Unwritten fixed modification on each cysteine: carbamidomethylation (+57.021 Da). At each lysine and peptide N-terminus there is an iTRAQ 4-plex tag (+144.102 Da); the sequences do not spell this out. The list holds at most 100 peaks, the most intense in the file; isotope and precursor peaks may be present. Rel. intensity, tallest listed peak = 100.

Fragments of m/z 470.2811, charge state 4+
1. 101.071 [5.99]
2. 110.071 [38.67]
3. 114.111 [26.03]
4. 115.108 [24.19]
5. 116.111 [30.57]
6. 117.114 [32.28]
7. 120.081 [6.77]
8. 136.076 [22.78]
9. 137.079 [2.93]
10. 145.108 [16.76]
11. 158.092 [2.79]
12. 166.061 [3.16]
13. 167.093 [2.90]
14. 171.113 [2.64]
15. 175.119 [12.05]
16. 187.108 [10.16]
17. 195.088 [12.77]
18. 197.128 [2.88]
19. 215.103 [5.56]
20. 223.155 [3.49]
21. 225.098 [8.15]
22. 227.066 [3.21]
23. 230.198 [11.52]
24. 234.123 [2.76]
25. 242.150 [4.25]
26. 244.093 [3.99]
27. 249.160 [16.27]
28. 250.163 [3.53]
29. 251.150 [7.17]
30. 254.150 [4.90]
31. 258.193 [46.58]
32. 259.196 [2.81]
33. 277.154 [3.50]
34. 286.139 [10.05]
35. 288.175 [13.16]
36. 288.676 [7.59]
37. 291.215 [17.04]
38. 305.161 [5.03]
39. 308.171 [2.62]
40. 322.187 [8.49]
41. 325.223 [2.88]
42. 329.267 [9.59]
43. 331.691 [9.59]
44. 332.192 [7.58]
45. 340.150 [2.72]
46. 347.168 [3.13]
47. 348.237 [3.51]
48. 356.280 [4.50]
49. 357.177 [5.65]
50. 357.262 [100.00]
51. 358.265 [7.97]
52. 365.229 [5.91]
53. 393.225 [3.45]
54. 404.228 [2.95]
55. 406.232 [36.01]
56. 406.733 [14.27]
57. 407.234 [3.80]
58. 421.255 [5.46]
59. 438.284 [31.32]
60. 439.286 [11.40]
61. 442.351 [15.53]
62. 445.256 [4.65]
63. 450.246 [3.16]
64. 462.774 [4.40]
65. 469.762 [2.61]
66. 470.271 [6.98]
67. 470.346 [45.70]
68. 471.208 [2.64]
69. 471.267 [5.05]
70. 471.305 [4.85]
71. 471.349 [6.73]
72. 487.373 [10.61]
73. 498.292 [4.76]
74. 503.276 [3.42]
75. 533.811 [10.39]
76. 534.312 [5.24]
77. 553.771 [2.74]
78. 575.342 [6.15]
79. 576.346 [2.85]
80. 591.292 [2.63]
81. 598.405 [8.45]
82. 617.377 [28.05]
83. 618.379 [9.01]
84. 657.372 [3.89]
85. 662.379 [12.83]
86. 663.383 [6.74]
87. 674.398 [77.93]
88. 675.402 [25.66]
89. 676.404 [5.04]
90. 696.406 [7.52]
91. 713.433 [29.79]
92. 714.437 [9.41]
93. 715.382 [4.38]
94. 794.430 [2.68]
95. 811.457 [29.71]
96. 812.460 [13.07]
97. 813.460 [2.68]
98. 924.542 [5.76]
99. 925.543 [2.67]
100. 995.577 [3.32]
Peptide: LVLQDVAALHGPVVFR, confident
Chemical formula: C85[13C]3H144N23[15N]O21
Calculated monoisotopic mass: 1877.1009 Da
Precursor error: -3.0 ppm
Source protein: L-amino-acid oxidase (Il4i1, O09046)
Protein positions: 415-430
Interpreted peaks: y1 +R at 175.119; y2 +F at 322.187; y3 +V at 421.255; y5 +PV at 617.377; y6 +G at 674.398; y7 +H at 811.457; y7(2+) at 406.232; y8 +L at 924.542; y8(2+) at 462.774; y9 +A at 995.577; y9(2+) at 498.292; y10(2+) +A at 533.811; b1 +L at 258.193; b2 +V at 357.262; b4 +LQ at 598.405; b5 +D at 713.433; y1-NH3 at 158.092; y2-NH3 at 305.161; y3-NH3 at 404.228; y6-NH3 at 657.372; y7-NH3 at 794.430; b5-NH3 at 696.406; a1 at 230.198; a2 at 329.267; a3 at 442.351; int. HG-CO at 167.093; int. VA at 171.113; int. DV-CO at 187.108; int. HG at 195.088; int. PV at 197.128; int. DV at 215.103; int. LH-CO at 223.155; int. LQ at 242.150; int. QD at 244.093; int. LH at 251.150; int. GPV at 254.150; int. DVA at 286.139; int. LHG at 308.171; int. LQD at 357.177; int. AALH at 393.225; imm. Q at 101.071; imm. H at 110.071; imm. F at 120.081; intact tag at 145.108; tag reporter at 114.111; tag reporter at 115.108; tag reporter at 116.111; tag reporter at 117.114; b1 M+1 at 259.196; b2 M+1 at 358.265; y7(2+) M+1 at 406.733; y7(2+) M+2 at 407.234; y10(2+) M+1 at 534.312; y5 M+1 at 618.379; y6 M+1 at 675.402; y6 M+2 at 676.404; b5 M+1 at 714.437; y7 M+1 at 812.460; y7 M+2 at 813.460; y8 M+1 at 925.543

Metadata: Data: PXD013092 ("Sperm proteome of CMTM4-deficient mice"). Species of origin: Mus musculus. Sample conditions: material: sperm; itraq mix: Cmtm4 knockout and wild type. Protein cleavage by trypsin. Instrument: Q Exactive.